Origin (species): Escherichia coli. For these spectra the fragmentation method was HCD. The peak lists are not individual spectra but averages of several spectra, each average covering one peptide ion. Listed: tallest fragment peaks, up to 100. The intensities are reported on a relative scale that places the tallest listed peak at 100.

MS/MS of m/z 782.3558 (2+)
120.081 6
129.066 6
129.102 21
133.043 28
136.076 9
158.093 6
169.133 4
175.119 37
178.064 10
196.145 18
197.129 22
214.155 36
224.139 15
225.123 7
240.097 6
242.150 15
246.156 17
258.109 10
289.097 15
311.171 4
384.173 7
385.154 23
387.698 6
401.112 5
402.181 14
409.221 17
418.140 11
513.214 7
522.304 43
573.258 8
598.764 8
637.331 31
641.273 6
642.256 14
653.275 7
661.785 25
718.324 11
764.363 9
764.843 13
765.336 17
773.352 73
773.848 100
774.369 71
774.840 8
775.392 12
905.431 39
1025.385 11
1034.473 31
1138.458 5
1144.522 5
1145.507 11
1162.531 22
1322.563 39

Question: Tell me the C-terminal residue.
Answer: R, that is, arginine.

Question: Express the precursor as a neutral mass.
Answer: Result 1562.697 Da; calc: (m/z − 1.00728) × 2.

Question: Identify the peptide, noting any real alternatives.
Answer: QLC[Carbamidomethyl]QEMHDLYAR (almost certain)

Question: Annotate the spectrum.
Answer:
y1: 175.119
y2: 246.156
y3: 409.221
y4: 522.304
y5: 637.331
y6(2+): 387.698
y7: 905.431
y8: 1034.473
y9: 1162.531
y10: 1322.563
y10(2+): 661.785
y11(2+): 718.324
b2: 242.150
b3: 402.181
y1-NH3: 158.093
y9-H2O: 1144.522
y9-NH3: 1145.507
y9-NH3(2+): 573.258
y10-NH3(2+): 653.275
b2-H2O: 224.139
b2-NH3: 225.123
b3-H2O: 384.173
b3-NH3: 385.154
b4-NH3: 513.214
b5-H2O: 641.273
b5-NH3: 642.256
b8-NH3: 1025.385
b9-NH3: 1138.458
a2: 214.155
precursor-H2O(2+): 773.352
precursor-NH3(2+): 773.848
QE-H2O internal: 240.097
QE internal: 258.109
C[Carbamidomethyl]Q internal: 289.097
C[Carbamidomethyl]QE internal: 418.140
imm(C(cam)): 133.043
imm(Y): 136.076

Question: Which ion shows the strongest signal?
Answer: m/z: 773.848 | Ion: precursor-NH3(2+) | Description: the whole peptide after loss of ammonia

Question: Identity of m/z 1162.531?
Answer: The peak at m/z 1162.531 belongs to y9, i.e. the last 9 residues (QEMHDLYAR), charge 1+.

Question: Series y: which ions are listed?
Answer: y1, y2, y3, y4, y5, y6, y7, y8, y9, y10 and y11.

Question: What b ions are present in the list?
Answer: b2 and b3.